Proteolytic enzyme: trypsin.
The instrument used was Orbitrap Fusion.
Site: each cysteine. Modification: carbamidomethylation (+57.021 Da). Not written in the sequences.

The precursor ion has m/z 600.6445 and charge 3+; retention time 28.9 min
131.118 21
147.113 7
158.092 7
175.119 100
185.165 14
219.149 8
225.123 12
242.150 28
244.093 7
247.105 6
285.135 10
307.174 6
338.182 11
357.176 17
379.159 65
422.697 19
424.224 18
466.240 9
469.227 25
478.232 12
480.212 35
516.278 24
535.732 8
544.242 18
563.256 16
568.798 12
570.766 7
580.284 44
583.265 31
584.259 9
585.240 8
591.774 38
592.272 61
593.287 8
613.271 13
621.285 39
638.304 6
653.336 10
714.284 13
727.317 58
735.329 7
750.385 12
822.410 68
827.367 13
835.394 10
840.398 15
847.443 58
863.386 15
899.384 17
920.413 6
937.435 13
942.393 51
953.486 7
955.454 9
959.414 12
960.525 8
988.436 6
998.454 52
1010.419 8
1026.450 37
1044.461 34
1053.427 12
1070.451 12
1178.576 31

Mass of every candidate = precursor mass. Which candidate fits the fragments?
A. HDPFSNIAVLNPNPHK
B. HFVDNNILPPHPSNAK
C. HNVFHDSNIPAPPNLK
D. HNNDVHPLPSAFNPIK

Pick B, HFVDNNILPPHPSNAK.

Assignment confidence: firm, 99%
Peak assignments: y1 147.11, b2 285.14, y8++ 424.22, y5 516.28, b5 613.27, y6 653.34, b6 727.32, y7 750.39, b7 840.40, y8 847.44, b8 953.49, y9 960.53